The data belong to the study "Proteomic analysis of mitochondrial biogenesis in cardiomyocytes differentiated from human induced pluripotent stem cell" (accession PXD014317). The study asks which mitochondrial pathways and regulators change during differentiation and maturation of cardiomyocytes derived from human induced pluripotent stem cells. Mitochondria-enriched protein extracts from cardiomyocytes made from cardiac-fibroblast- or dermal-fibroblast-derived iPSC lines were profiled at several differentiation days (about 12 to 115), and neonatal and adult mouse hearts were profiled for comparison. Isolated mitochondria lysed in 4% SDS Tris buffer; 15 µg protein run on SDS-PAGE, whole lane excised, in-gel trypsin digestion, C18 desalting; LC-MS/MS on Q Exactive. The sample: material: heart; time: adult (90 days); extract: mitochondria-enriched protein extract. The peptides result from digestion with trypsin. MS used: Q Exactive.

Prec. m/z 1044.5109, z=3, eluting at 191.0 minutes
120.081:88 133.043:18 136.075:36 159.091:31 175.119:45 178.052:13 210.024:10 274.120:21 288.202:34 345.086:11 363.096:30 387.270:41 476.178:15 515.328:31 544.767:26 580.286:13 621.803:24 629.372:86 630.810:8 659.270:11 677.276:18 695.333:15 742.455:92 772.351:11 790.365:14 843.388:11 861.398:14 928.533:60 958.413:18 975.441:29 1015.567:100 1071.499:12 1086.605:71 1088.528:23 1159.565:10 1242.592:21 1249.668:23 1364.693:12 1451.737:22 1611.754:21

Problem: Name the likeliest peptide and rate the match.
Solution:
1. LGTM(+15.99)EELANLATFLC(+57.02)SDYASWINGAVIR 99%

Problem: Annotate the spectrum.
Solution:
120.081 F immonium
133.043 C(cam) immonium
136.075 Y immonium
159.091 W immonium
175.119 y(1)
274.120 int LC(+57.02)
288.202 y(2)
345.086 int C(+57.02)SD-H2O
363.096 int C(+57.02)SD
387.270 y(3)
476.178 int LC(+57.02)SD
515.328 y(5)
629.372 y(6)
659.270 b(6)-H2O
677.276 b(6)
742.455 y(7)
772.351 b(7)-H2O
790.365 b(7)
843.388 b(8)-H2O
861.398 b(8)
928.533 y(8)
958.413 b(9)-NH3
975.441 b(9)
1015.567 y(9)
1071.499 b(10)-NH3
1086.605 y(10)
1088.528 b(10)
1159.565 b(11)
1242.592 b(12)-H2O
1249.668 y(11)
1364.693 y(12)
1451.737 y(13)
1611.754 y(14)

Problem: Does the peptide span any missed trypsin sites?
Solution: There are none.

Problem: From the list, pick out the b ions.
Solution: b6, b7, b8, b9, b10 and b11.

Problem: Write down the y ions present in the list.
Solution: y1, y2, y3, y5, y6, y7, y8, y9, y10, y11, y12, y13 and y14.